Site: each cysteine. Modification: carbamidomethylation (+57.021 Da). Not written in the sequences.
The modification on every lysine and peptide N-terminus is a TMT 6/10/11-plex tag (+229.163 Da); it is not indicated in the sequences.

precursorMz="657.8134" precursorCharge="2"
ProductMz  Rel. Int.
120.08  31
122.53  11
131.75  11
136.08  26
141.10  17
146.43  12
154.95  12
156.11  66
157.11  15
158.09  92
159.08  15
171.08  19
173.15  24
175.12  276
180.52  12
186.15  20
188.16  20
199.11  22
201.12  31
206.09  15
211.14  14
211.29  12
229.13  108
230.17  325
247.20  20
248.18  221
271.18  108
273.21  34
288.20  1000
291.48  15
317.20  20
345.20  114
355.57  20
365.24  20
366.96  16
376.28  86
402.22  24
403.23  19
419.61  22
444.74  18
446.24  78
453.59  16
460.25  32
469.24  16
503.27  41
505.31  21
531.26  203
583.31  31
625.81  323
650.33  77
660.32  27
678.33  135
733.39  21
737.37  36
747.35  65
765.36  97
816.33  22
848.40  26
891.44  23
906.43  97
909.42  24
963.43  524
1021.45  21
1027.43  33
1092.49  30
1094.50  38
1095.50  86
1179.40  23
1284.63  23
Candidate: DGEFSM(+15.99)DLR
Conf.: 99%
Other candidates: -
Molecular formula: C52[13C]4H88N13[15N]O20S | Bonds covered: 8 of 8 | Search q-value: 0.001 | Order not fixed by the main ion series: none
Fragment assignments: imm(F) 120.08, y1-H2O 157.11, y1-NH3 158.09, y1 175.12, intact tag 230.17, y2-NH3 271.18, y2 288.20, a1 317.20, b1 345.20, b2 402.22, y3 403.23, a3 503.27, b3 531.26, precursor-CH4SO²⁺ 625.81, a4 650.33, b4-H2O 660.32, b4 678.33, a5 737.37, b5-H2O 747.35, b5 765.36, b6-CH4SO 848.40, y8-CH4SO 906.43, b7-CH4SO 963.43, b7 1027.43

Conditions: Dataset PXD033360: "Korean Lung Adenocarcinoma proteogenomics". The biological material was derived from Homo sapiens. Protein cleavage by trypsin. The peptide ions were fragmented by HCD; the mass spectrometer was Q Exactive.